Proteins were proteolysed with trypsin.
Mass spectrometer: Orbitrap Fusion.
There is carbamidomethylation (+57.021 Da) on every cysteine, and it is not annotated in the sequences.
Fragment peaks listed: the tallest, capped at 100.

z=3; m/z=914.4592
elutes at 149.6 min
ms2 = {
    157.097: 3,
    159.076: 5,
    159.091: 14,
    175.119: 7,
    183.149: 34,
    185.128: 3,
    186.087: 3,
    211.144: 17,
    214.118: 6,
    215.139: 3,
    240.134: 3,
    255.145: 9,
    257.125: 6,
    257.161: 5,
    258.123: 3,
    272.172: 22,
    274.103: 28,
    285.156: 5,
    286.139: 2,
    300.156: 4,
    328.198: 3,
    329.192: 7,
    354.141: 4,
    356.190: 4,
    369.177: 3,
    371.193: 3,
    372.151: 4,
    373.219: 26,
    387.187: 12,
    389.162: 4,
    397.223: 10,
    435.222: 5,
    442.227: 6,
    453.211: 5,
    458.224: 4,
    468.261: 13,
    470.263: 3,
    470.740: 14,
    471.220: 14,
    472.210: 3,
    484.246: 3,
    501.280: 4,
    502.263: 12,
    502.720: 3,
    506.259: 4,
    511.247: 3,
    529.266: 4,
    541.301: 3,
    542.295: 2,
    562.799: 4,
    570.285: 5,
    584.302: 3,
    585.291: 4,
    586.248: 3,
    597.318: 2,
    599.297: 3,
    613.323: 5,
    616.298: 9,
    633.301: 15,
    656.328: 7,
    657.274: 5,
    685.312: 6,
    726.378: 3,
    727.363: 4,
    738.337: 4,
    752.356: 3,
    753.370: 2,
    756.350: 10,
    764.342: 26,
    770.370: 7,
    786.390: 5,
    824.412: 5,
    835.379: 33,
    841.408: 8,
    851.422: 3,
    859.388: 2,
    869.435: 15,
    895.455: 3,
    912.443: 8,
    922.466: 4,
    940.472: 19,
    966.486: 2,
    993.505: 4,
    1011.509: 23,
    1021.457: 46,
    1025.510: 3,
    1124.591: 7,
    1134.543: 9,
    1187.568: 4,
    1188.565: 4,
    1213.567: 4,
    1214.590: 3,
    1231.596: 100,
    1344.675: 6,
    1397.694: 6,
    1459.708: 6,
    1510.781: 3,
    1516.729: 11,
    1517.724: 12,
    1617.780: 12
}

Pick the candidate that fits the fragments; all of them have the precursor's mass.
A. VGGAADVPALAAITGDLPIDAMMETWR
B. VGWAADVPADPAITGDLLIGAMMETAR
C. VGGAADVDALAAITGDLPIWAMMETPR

VGGAADVDALAAITGDLPIWAMMETPR, labeled C.

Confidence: 0.99
Identified fragments: 1231.596 y10, 1021.457 y8, 183.149 internal-LP-CO, 835.379 y7, 274.103 internal-TGD, 764.342 y6, 373.219 y3, 1011.509 b12, 272.172 y2, 940.472 b11, 211.144 internal-LP, 869.435 b10, 633.301 y5, 159.091 Imm-W, 471.220 b6, 468.261 internal-PIWA, 1517.724 y13 iso1, 1617.780 y14, 502.263 y4, 387.187 internal-ITGD, 1516.729 y13, 756.350 b9, 397.223 internal-PIW, 1134.543 y9, 255.145 y2-NH3, 616.298 y10(2+), 1124.591 b13, 175.119 y1, 1397.694 b16, 1344.675 y11, 214.118 b3, 257.125 internal-GGAA, 1459.708 y12, 685.312 b8, 570.285 b7, 453.211 b6-H2O, 159.076 internal-TG, 285.156 b4, 257.161 a4, 738.337 b9-H2O, 993.505 y18(2+), 300.156 internal-DAL, 356.190 b5, 922.466 b11-H2O, 389.162 internal-WAM, 599.297 internal-PIWAM, 215.139 internal-IT, 258.123 internal-WA, 185.128 internal-AL, 371.193 internal-DALA, 186.087 internal-GGA, 484.246 y4-H2O, 851.422 b10-H2O, 1510.781 b17, 502.720 y8-NH3(2+), 157.097 b2, 328.198 a5, 542.295 a7, 286.139 internal-ADV